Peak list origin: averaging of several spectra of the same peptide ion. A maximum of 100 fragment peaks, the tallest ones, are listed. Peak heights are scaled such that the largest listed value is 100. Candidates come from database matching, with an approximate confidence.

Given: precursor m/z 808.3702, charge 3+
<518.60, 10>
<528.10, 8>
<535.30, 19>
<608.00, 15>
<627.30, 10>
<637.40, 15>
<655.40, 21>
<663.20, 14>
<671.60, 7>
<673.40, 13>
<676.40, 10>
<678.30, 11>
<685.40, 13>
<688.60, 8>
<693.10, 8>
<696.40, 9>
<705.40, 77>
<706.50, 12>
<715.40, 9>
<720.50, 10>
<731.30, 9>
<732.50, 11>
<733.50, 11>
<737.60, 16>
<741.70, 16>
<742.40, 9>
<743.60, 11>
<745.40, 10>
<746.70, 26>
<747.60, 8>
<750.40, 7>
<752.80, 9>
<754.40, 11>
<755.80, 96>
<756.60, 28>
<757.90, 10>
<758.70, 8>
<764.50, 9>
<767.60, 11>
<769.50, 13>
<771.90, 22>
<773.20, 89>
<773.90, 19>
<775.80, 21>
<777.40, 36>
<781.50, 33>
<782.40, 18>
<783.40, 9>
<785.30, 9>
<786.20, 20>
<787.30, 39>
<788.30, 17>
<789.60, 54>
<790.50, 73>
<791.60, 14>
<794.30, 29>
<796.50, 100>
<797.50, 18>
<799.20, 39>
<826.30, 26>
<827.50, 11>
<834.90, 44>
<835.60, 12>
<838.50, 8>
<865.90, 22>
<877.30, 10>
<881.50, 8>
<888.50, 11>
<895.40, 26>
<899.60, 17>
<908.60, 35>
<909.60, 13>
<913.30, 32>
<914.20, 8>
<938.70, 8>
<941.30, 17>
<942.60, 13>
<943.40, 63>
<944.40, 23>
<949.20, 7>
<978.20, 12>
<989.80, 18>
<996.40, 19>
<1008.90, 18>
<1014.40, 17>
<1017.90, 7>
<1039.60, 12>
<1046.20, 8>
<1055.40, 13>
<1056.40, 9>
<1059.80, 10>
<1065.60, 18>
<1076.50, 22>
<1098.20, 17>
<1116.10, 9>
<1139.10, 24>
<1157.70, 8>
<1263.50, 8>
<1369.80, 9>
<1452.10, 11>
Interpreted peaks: 535.30 (y4); 663.20 (y5 +Q); 941.30 (y7 +DY); 705.40 (y11++); 755.80 (y12++ +T); 834.90 (y14++ +AS); 908.60 (y15++ +F); 989.80 (y16++ +Y); 1098.20 (y18++ +ES); 913.30 (b8); 1014.40 (b9 +T); 685.40 (b12++ +PEE); 741.70 (b13++ +L); 1008.90 (b17++); 1065.60 (b18++ +I); 1139.10 (b19++ +M[Oxidation]); 996.40 (b9-H2O); 790.50 (b14-H2O++ or y13-H2O++); 799.20 (b14++ or y13++); 826.30 (y6 or b7); 914.20 (b8 13C)
Candidate peptides:
1. LDESYFASTPEELDYQQIM[Oxidation]K, probability 99%
Modified residues: oxidation on M19; Theoretical neutral mass: 2422.0886 Da; Backbone bonds with an ion: 13 of 19; Species: Schizosaccharomyces pombe

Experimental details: The material is from Schizosaccharomyces pombe. The peptide ions were fragmented by CID. Low-resolution MS/MS; allow 0.5 m/z on fragment masses.